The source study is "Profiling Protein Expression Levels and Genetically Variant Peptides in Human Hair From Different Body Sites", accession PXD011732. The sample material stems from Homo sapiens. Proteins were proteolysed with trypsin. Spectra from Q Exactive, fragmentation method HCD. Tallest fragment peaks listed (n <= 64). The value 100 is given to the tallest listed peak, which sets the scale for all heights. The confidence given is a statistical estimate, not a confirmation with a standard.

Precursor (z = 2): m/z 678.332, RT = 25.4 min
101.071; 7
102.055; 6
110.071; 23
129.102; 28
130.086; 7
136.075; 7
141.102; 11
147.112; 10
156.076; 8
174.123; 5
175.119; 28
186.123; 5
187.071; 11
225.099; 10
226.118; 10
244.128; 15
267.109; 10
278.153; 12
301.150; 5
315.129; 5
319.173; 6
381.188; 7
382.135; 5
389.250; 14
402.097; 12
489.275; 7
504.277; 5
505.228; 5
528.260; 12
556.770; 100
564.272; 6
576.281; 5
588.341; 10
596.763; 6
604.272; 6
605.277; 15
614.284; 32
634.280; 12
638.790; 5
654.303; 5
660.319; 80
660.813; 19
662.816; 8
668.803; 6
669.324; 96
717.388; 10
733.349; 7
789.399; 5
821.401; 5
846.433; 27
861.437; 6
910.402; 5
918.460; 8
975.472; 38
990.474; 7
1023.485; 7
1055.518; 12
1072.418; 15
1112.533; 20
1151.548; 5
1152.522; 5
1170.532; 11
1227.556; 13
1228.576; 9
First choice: KN[Deamidated]HEEEVNSLR
Est. probability: 0.99
Competing matches: none found
Elemental formula: C55H90N18O22 | Calculated monoisotopic mass: 1354.6477 Da | Bonds covered: 8 of 10 | From protein: Keratin, type I cuticular Ha5 (KRT35, Q92764) | Measured neutral mass: 1354.649 Da | Order taken from the database: N8-L10
Matched peaks:
101.071; 7 <?>
102.055; 6 <E immonium>
110.071; 23 <H immonium>
129.102; 28 <?>
130.086; 7 <?>
136.075; 7 <?>
141.102; 11 <?>
147.112; 10 <?>
156.076; 8 <?>
174.123; 5 <?>
175.119; 28 <y1>
186.123; 5 <?>
187.071; 11 <?>
225.099; 10 <?>
226.118; 10 <b2-18>
244.128; 15 <b2>
267.109; 10 <int. HE>
278.153; 12 <?>
301.150; 5 <int. VNS>
315.129; 5 <?>
319.173; 6 <?>
381.188; 7 <b3>
382.135; 5 <int. N[Deamidated]HE>
389.250; 14 <?>
402.097; 12 <?>
489.275; 7 <y4>
504.277; 5 <?>
505.228; 5 <?>
528.260; 12 <?>
556.770; 100 <y9^2>
564.272; 6 <?>
576.281; 5 <?>
588.341; 10 <y5>
596.763; 6 <?>
604.272; 6 <?>
605.277; 15 <y10-18^2>
614.284; 32 <y10^2>
634.280; 12 <?>
638.790; 5 <?>
654.303; 5 <?>
660.319; 80 <?>
660.813; 19 <?>
662.816; 8 <?>
668.803; 6 <?>
669.324; 96 <prec-18^2>
717.388; 10 <y6>
733.349; 7 <?>
789.399; 5 <?>
821.401; 5 <?>
846.433; 27 <y7>
861.437; 6 <?>
910.402; 5 <?>
918.460; 8 <?>
975.472; 38 <y8>
990.474; 7 <?>
1023.485; 7 <?>
1055.518; 12 <?>
1072.418; 15 <?>
1112.533; 20 <y9>
1151.548; 5 <?>
1152.522; 5 <?>
1170.532; 11 <?>
1227.556; 13 <y10>
1228.576; 9 <?>